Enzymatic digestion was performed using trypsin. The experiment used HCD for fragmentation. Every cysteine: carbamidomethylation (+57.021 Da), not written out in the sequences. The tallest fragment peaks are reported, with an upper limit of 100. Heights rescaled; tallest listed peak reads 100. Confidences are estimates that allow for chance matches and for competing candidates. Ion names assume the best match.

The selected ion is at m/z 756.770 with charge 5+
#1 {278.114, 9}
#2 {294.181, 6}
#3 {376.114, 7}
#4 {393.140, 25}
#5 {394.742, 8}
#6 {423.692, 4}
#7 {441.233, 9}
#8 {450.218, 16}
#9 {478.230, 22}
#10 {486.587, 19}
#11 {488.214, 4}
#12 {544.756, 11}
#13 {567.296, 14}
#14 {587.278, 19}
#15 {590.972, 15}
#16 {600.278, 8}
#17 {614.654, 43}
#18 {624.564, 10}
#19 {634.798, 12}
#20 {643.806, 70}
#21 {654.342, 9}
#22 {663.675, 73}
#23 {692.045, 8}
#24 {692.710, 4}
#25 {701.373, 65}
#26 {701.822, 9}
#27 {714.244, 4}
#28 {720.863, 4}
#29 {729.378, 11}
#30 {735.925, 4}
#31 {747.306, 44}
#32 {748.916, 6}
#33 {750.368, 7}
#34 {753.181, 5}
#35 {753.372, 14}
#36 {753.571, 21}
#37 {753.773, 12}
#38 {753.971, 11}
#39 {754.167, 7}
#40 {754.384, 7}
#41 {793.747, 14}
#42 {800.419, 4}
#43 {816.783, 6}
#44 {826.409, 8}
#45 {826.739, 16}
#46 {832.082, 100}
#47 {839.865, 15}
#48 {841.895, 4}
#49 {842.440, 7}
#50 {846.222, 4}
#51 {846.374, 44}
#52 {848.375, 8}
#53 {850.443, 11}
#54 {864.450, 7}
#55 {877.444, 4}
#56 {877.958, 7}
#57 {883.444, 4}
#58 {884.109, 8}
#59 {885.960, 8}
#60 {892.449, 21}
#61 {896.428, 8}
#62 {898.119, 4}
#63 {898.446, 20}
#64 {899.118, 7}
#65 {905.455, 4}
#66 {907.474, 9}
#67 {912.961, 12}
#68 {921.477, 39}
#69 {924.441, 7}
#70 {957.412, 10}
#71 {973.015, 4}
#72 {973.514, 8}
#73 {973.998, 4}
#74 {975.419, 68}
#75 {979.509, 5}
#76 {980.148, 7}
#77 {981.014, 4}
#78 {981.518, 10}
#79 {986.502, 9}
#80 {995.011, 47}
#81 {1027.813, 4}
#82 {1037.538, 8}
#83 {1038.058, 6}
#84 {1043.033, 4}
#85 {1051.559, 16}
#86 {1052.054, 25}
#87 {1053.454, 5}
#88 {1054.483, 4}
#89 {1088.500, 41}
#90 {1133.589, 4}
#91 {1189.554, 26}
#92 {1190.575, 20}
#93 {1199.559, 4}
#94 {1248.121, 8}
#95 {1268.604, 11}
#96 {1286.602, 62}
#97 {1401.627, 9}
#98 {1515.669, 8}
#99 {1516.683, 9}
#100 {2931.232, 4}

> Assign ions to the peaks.
278.114 is int. YN, 393.140 is int. YND, 423.692 is y7^2, 441.233 is int. PTLE, 450.218 is y4, 486.587 is b11^3, 488.214 is y8^2, 544.756 is y9^2, 567.296 is b13^3, 587.278 is y5, 590.972 is b14^3, 614.654 is b15^3, 634.798 is y11-18^2, 643.806 is y11^2, 663.675 is b16^3, 701.373 is b17^3, 720.863 is b11-17^2, 729.378 is b11^2, 747.306 is y6, 753.181 is precursor-18^5, 753.372 is precursor-17^5, 753.571 is precursor-17^5 isotope, 753.773 is precursor-17^5 2nd isotope, 753.971 is precursor-17^5 3rd isotope, 793.747 is b19^3, 832.082 is b20^3, 839.865 is y14^2, 846.374 is y7, 850.443 is b13^2, 877.444 is b14-17^2, 885.960 is b14^2, 896.428 is y15^2, 898.119 is b22^3, 912.961 is b15-17^2, 921.477 is b15^2, 957.412 is y8-18, 975.419 is y8, 986.502 is b16-17^2, 995.011 is b16^2, 1043.033 is b17-17^2, 1051.559 is b17^2, 1052.054 is b17^2 isotope, 1088.500 is y9, 1189.554 is y10, 1268.604 is y11-18, 1286.602 is y11, 1401.627 is y12, 1515.669 is y13, 1516.683 is y13 isotope

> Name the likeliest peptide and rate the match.
[-17.0265]-QCRIYRVRINDLEAAFIYNDPTLEVCHSESK
ID confidence: near certain, 99%

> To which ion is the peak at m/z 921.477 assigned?
The peak at m/z 921.477 comes from b15^2, that is, the first 15 residues (QCRIYRVRINDLEAA), charge 2+.

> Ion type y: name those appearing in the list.
y4, y5, y6, y7, y8, y9, y10, y11, y12, y13, y14 and y15.